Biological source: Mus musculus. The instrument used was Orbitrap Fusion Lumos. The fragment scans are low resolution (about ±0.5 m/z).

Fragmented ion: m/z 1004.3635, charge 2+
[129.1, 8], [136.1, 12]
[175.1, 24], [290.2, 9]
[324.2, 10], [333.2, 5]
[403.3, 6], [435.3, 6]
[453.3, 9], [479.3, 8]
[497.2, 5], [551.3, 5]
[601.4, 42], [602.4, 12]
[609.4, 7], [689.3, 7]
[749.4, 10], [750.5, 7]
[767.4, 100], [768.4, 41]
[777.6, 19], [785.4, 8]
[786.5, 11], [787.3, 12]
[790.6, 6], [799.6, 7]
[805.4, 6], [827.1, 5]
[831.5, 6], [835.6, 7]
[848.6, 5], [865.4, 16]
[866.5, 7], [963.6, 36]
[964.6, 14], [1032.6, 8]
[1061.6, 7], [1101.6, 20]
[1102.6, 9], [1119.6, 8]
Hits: no reliable match
Observed mass: 2006.712 Da